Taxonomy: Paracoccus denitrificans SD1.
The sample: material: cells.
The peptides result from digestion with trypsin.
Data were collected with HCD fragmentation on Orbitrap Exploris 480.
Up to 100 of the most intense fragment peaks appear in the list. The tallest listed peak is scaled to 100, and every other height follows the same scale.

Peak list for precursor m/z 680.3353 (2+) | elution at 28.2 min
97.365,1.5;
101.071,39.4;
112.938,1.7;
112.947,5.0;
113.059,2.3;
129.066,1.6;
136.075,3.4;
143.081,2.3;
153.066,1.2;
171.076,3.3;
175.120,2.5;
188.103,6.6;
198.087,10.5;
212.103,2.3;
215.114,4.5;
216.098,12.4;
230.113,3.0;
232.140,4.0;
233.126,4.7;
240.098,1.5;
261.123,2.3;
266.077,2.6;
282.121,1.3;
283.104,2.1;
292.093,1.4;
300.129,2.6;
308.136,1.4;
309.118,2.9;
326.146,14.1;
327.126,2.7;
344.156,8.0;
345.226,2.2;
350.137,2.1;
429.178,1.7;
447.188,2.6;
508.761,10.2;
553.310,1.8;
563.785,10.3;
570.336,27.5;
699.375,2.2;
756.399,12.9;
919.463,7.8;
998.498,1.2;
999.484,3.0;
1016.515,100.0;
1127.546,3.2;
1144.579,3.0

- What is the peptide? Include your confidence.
  NTQPYGEPQLGR
Posterior probability: 0.99
Alternatives: none

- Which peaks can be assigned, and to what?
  {"y1": 175.12, "y2": 232.14, "y3": 345.23, "y5": 570.34, "y6": 699.38, "y7": 756.40, "y8": 919.46, "y9": 1016.52, "y9^2": 508.76, "y10": 1144.58, "b2": 216.10, "b3": 344.16, "y2-NH3": 215.11, "y5-NH3": 553.31, "y9-H2O": 998.50, "y9-NH3": 999.48, "y10-NH3": 1127.55, "y10-H2O^2": 563.79, "b2-H2O": 198.09, "b3-H2O": 326.15, "b3-NH3": 327.13, "a2": 188.10, "internal TQ-H2O": 212.10, "internal TQ": 230.11, "internal PY": 261.12, "internal YGE": 350.14, "internal PYGE": 447.19, "immonium Q": 101.07, "immonium Y": 136.08}

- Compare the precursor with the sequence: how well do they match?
  Calculated m/z: 680.3362; error: -1.3 ppm.

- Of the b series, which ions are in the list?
  b2 and b3.

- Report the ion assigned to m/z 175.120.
  At m/z 175.120: y1, corresponding to the last residue (R), charge 1+.

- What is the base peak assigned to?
  m/z 1016.515 is due to y9, that is, the last 9 residues (PYGEPQLGR), charge 1+.